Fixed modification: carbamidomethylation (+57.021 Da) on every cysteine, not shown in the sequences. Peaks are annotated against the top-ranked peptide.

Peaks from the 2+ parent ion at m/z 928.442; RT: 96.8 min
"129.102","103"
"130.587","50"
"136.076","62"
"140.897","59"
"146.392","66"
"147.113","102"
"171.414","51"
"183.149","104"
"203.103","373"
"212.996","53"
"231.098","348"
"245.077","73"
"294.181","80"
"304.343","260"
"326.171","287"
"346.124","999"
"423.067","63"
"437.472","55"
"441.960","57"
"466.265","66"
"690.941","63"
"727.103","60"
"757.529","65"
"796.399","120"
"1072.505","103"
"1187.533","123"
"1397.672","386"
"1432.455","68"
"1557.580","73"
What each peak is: y1-18 = 129.102 | y1 = 147.113 | a2 = 203.103 | b2 = 231.098 | internal-ED = 245.077 | y2 = 294.181 | internal-DLP = 326.171 | b3 = 346.124 | y4 = 466.265 | y7 = 796.399 | y9 = 1072.505 | y10 = 1187.533 | y12 = 1397.672
Leading candidate: TEDLPLDFEGSWTAFK
Confidence: 0.99
PTMs: none
Chemical formula: C86H122N18O28
Monoisotopic mass: 1854.8676 Da
Matched intensity: 72%
Bond coverage: 9 of 15
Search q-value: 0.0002
Precursor neutral mass: 1854.869 Da

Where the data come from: Proteolysis: trypsin. The data come from Q Exactive.